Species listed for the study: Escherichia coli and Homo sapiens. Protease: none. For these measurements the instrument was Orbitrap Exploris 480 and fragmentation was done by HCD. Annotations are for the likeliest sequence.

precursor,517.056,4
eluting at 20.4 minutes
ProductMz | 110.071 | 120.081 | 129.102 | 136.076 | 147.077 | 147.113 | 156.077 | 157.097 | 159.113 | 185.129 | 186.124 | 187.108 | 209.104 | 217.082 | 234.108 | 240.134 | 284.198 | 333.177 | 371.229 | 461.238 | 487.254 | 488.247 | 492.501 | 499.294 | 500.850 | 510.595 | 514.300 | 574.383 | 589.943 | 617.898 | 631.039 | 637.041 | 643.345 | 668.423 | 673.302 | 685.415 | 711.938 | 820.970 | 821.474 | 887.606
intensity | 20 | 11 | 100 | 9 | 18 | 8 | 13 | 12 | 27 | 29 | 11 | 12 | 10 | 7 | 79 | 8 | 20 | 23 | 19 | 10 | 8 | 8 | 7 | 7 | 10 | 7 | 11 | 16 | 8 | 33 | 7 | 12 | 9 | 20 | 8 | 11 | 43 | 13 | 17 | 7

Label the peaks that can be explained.
y1 +K = 147.113 | y7 = 887.606 | y8 2+ +L = 500.850 | y9 2+ +F = 574.383 | y10 2+ +S = 617.898 | y11 2+ +T = 668.423 | y12 2+ +S = 711.938 | y16 3+ = 637.041 | b2 +GV = 157.097 | b5 +KQT = 514.300 | b6 +E = 643.345 | a2 = 129.102 | ES internal = 217.082 | LEK internal = 371.229 | KQTE internal = 487.254 | imm(F) = 120.081

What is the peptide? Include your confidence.
GVKQTESTSFLEKKVKKK
Confidence in the match: 99%

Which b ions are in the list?
b2, b5 and b6.

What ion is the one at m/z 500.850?
The annotation at m/z 500.850 is y8 2+, which stands for the last 8 residues (LEKKVKKK), charge 2+.

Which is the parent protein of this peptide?
Proteasome subunit alpha type-6 (PSMA6, P60900, Homo sapiens), residues 169 to 186.

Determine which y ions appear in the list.
y1, y7, y8, y9, y10, y11, y12 and y16.